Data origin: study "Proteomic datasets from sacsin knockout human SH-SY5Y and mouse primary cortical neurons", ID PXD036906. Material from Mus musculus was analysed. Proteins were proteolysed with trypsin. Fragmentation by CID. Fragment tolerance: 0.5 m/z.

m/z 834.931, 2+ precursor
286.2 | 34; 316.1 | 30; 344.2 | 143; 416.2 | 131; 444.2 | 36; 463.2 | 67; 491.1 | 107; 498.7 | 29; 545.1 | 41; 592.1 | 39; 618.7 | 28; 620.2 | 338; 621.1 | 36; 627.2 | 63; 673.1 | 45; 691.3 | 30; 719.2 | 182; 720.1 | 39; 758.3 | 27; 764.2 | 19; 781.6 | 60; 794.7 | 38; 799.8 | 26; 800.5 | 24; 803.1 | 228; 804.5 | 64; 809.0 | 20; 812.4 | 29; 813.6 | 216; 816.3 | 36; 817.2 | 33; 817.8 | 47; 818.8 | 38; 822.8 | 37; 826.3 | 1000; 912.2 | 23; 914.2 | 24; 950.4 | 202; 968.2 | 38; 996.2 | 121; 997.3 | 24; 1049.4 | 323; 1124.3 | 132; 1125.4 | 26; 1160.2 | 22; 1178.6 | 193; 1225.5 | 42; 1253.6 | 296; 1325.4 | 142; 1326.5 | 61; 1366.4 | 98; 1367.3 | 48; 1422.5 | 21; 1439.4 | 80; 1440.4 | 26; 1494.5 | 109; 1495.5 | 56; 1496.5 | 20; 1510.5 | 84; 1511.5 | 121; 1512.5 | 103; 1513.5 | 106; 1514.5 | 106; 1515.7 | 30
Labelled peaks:
m/z 416.2: y3
m/z 545.1: y4
m/z 673.1: y5
m/z 950.4: y7
m/z 1049.4: y8
m/z 1178.6: y9
m/z 1325.4: y10
m/z 344.2: b1
m/z 491.1: b2
m/z 620.2: b3
m/z 719.2: b4
m/z 996.2: b6
m/z 1124.3: b7
m/z 1253.6: b8
m/z 1366.4: b9
m/z 1494.5: b10
m/z 816.3: b5-NH3
m/z 316.1: a1
m/z 463.2: a2
m/z 592.1: a3
m/z 691.3: a4
m/z 1225.5: a8
m/z 621.1: b3 isotope
m/z 720.1: b4 isotope
m/z 997.3: b6 isotope
m/z 1125.4: b7 isotope
m/z 1326.5: y10 isotope
m/z 1367.3: b9 isotope
m/z 1495.5: b10 isotope
Call: [+229.1629]-NFEVNYQELQR (99%)
Modified residues: a TMT 6/10/11-plex tag on the N-terminus
Share of listed intensity explained: 52%
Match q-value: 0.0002
Taxon: Mus musculus